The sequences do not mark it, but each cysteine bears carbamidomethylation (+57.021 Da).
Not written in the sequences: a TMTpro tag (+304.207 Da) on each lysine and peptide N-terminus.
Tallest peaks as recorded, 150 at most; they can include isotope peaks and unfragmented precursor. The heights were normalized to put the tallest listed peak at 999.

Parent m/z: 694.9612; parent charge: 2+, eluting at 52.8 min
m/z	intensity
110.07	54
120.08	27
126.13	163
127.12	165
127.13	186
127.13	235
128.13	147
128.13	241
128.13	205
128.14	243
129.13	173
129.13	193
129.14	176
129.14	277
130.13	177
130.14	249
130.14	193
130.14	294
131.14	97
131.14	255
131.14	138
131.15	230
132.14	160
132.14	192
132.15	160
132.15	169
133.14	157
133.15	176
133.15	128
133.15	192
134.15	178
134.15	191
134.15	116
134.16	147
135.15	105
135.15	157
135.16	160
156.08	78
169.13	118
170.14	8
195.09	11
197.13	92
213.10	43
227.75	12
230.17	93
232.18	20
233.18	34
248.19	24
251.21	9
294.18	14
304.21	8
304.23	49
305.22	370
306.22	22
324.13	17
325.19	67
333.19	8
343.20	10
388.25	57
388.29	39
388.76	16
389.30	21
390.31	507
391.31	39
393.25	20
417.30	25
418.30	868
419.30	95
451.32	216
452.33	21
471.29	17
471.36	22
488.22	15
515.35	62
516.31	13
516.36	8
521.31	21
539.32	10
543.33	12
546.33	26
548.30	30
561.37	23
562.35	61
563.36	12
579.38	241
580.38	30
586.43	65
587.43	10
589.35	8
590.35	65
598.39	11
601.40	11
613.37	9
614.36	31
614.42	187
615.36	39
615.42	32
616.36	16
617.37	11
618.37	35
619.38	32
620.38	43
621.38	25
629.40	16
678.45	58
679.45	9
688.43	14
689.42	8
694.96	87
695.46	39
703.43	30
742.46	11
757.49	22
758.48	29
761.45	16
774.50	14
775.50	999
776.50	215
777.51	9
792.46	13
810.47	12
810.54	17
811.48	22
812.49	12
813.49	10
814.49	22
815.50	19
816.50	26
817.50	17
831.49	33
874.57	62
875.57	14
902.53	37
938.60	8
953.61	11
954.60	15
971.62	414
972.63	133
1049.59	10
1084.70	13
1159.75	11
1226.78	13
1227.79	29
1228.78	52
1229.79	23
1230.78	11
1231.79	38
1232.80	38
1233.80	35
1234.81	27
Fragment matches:
126.13 → tag reporter
127.12 → tag reporter
127.13 → tag reporter
127.13 → tag reporter
128.13 → tag reporter
128.13 → tag reporter
128.13 → tag reporter
128.14 → tag reporter
129.13 → tag reporter
129.13 → tag reporter
129.14 → tag reporter
129.14 → tag reporter
130.13 → tag reporter
130.14 → tag reporter
130.14 → tag reporter
130.14 → tag reporter
131.14 → tag reporter
131.14 → tag reporter
131.14 → tag reporter
131.15 → tag reporter
132.14 → tag reporter
132.14 → tag reporter
132.15 → tag reporter
132.15 → tag reporter
133.14 → tag reporter
133.15 → tag reporter
133.15 → tag reporter
133.15 → tag reporter
134.15 → tag reporter
134.15 → tag reporter
134.15 → tag reporter
134.16 → tag reporter
135.15 → tag reporter
135.15 → tag reporter
135.16 → tag reporter
169.13 → int PV-CO
170.14 → int PV-CO M+1
197.13 → int PV
294.18 → int PVP
305.22 → intact tag
306.22 → intact tag M+1
325.19 → int PVQ
388.25 → y4^2
388.76 → y4^2 M+1
390.31 → a1
391.31 → a1 M+1
393.25 → int PVPV
418.30 → b1
419.30 → b1 M+1
451.32 → y1
452.33 → y1 M+1
515.35 → b2
516.36 → b2 M+1
521.31 → int PVPVQ
561.37 → y2-H2O
562.35 → y2-NH3
563.36 → y2-NH3 M+1
579.38 → y2
580.38 → y2 M+1
586.43 → a3
587.43 → a3 M+1
614.42 → b3
615.42 → b3 M+1
678.45 → y3
679.45 → y3 M+1
694.96 → precursor^2
695.46 → precursor^2 M+1
757.49 → y4-H2O
758.48 → y4-NH3
775.50 → y4
776.50 → y4 M+1
777.51 → y4 M+2
810.54 → b5
874.57 → y5
875.57 → y5 M+1
938.60 → b6
954.60 → y6-NH3
971.62 → y6
972.63 → y6 M+1
Sequence: IPVPVQK, probability 99%
Formula: C53[13C]14H115N11[15N]4O15
Bond coverage: 6 of 6
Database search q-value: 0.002
From protein: Pre-mRNA-splicing factor 38B (PRPF38B, Q5VTL8)
Residues: 221-227
Organism: Homo sapiens
Measured neutral mass: 1387.908 Da

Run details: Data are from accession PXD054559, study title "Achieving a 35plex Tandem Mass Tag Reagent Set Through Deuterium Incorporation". Material from Homo sapiens was analysed. Sample details: material: cells. Protease for the digest: trypsin. Fragmentation was done with HCD.